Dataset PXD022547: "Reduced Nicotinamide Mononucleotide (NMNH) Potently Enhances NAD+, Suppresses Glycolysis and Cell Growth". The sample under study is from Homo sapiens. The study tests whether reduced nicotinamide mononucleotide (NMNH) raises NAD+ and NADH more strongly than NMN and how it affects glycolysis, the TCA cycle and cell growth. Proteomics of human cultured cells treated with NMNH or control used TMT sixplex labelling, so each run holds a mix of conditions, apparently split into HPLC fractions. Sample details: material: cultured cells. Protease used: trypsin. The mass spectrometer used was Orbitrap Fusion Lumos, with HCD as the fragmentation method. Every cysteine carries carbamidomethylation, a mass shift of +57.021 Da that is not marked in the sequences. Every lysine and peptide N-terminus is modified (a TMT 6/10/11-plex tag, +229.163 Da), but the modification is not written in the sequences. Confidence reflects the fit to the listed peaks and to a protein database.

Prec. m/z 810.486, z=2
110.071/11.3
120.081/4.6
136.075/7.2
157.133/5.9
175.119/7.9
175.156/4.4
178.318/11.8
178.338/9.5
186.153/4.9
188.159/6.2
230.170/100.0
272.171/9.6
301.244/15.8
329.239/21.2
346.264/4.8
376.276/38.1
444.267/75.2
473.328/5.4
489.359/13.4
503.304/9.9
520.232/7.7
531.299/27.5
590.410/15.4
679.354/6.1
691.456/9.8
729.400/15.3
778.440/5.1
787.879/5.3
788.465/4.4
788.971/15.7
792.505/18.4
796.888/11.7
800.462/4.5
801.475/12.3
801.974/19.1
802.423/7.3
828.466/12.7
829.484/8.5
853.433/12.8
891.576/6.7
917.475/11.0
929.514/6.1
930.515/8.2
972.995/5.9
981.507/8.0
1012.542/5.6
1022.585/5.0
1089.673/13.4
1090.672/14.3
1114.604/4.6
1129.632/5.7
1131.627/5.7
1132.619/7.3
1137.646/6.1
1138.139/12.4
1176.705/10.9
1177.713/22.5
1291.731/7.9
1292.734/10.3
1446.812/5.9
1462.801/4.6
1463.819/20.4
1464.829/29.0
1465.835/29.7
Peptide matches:
1. VDSPTVTTTLK (prob. 0.99)
Modifications: only the fixed ones
Chemical formula: C66[13C]8H128N14[15N]2O23
Monoisotopic mass: 1618.9547 Da
Matched intensity: 55%
Backbone bonds with an ion: 9 of 10
From protein: Kinesin light chain 1 (KLC1, Q07866)
Organism: Homo sapiens
Order taken from the database: P4-T5
Peak labels:
230.17: cleaved tag
301.24: a1+
329.24: b1+
376.28: y1+
444.27: b2+
489.36: y2+
503.30: a3+
531.30: b3+
590.41: y3+
691.46: y4+
729.40: b5+
792.51: y5+
801.48: p-H2O++
801.97: p-NH3++
828.47: b6+
891.58: y6+
929.51: b7+
1089.67: y8+
1090.67: y8+ isotope
1176.71: y9+
1291.73: y10+
1292.73: y10+ isotope